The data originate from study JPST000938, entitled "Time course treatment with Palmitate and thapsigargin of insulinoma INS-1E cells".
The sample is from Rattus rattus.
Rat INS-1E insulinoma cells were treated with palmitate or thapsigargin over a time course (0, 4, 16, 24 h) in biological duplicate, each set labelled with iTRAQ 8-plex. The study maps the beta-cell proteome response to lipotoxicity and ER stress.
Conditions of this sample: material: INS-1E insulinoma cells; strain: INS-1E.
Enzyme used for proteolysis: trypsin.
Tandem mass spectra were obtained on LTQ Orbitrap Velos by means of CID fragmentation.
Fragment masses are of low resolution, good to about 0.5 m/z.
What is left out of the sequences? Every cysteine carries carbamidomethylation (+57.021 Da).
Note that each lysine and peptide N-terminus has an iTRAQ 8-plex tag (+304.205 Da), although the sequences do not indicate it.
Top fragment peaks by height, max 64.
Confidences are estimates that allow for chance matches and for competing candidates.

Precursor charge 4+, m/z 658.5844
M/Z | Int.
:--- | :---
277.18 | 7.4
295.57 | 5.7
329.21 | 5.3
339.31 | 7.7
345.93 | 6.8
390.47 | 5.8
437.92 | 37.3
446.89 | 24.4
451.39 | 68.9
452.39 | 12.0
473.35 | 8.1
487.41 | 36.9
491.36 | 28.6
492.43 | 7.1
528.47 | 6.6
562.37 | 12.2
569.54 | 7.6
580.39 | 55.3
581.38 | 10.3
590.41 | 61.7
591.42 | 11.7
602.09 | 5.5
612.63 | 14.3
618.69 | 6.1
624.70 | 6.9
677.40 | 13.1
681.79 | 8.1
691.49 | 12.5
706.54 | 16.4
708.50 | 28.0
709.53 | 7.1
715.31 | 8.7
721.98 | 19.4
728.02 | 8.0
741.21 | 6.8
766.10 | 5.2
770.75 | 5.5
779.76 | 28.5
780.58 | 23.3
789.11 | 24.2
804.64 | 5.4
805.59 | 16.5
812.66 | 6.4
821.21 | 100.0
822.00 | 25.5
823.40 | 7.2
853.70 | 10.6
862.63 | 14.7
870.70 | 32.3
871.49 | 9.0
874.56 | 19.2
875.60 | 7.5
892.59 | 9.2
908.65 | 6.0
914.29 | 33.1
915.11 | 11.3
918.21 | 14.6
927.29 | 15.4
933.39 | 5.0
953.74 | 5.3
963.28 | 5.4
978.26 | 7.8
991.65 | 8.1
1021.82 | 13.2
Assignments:
ion	m/z
y1	451.39
y2	580.39
y3	708.50
y4++	390.47
y5	908.65
y6++	528.47
y9++	741.21
y10++	821.21
y11++	870.70
y12++	914.29
y13++	978.26
y14++	1021.82
b2	491.36
b3	590.41
b4	677.40
b5	805.59
b6	892.59
b7	991.65
b10++	715.31
b11++	789.11
b12++	862.63
b13++	927.29
y3-NH3	691.49
b2-H2O	473.35
b6-H2O	874.56
b10-H2O++	706.54
b12-H2O++	853.70
b13-H2O++	918.21
y2-H2O or a3	562.37
y1 M+1	452.39
b2 M+1	492.43
y2 M+1	581.38
b3 M+1	591.42
y3 M+1	709.53
Possible sequences:
  SVVSQSVCDYFFEAQEK (prob. 99%)
Precursor error: -2.4 ppm; Backbone bonds with an ion: 14 of 16; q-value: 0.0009